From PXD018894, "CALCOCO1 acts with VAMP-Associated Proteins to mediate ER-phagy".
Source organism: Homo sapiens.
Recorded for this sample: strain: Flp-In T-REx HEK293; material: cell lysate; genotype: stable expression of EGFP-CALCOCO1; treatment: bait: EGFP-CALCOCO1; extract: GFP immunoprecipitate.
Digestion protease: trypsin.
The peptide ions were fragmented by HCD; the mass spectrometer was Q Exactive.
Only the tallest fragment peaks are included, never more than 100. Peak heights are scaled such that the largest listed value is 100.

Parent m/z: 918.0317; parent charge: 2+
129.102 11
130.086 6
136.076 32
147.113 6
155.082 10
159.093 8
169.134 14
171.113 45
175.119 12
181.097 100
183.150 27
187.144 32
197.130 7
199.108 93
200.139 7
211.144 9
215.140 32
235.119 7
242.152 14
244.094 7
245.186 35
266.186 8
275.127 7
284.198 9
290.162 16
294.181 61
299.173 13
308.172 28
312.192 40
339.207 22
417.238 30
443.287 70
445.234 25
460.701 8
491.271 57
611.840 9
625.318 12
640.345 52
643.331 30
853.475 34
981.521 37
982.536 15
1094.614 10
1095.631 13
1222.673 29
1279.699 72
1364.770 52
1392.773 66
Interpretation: GIHHPTPIQIQGIPTIL
Confidence: 0.99
Molecular formula: C85H139N23O22
Monoisotopic mass: 1834.0465 Da
Explained intensity: 84%
Bond coverage: 11 of 16
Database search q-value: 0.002
Protein: Probable ATP-dependent RNA helicase DDX41 (DDX41, Q9UJV9)
Precursor neutral mass: 1834.049 Da
Termini: one end was not made by the enzyme
Peak labels: 171.113 b(2), 181.097 internal-PT-H2O, 183.150 internal-PI-CO, 187.144 internal-TI-CO, 197.130 internal-TI-H2O, 199.108 internal-PT, 211.144 internal-PI, 215.140 internal-TI, 235.119 internal-HP, 242.152 internal-IQ, 245.186 y(2), 275.127 internal-HH, 290.162 b(3)-H2O, 294.181 internal-TPI-H2O, 299.173 internal-IQG, 308.172 b(3), 312.192 internal-TPI, 339.207 internal-PIQ, 417.238 a(4), 443.287 y(4), 445.234 b(4), 491.271 b(9) 2+, 611.840 b(11) 2+, 625.318 b(6)-H2O, 640.345 b(12) 2+, 643.331 b(6), 853.475 b(8), 981.521 b(9), 1094.614 b(10), 1222.673 b(11), 1279.699 b(12), 1392.773 b(13)